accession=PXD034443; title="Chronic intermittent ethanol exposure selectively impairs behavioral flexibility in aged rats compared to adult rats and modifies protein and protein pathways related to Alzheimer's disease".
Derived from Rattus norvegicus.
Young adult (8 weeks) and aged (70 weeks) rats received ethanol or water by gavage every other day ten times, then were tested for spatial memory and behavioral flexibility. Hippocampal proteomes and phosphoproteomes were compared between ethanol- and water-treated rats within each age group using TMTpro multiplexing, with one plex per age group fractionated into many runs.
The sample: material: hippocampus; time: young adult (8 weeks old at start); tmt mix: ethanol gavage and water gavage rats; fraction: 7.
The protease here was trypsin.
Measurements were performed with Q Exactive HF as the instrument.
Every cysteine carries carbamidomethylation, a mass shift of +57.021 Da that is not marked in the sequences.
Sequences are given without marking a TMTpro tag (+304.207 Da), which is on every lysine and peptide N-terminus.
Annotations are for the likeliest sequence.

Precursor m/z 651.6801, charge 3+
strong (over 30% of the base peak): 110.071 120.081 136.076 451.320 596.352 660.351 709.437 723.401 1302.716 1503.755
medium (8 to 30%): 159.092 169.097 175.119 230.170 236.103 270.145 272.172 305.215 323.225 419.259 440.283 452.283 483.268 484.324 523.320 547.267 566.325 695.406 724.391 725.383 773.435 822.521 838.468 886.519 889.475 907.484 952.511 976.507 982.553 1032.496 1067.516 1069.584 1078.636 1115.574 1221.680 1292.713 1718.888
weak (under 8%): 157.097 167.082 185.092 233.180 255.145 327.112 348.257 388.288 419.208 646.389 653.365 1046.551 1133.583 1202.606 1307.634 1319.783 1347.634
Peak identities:
m/z 175.119: y1
m/z 272.172: y2
m/z 419.208: y3
m/z 547.267: y4
m/z 660.351: y5
m/z 773.435: y6
m/z 886.519: y7
m/z 1046.551: y8
m/z 1133.583: y9
m/z 452.283: b1
m/z 523.320: b2
m/z 723.401: b4
m/z 907.484: b6
m/z 1067.516: b7
m/z 255.145: y2-NH3
m/z 483.268: y4-CH4SO
m/z 596.352: y5-CH4SO
m/z 709.437: y6-CH4SO
m/z 822.521: y7-CH4SO
m/z 982.553: y8-CH4SO
m/z 1069.584: y9-CH4SO
m/z 1115.574: y9-H2O
m/z 889.475: b6-H2O
m/z 695.406: a4
m/z 120.081: imm(F)
m/z 305.215: whole tag
Shortlist:
- FAEAPSCLIIQM(ox)PR	99%
Precursor mass error: +0.0 ppm
Cleavages seen: 12 of 13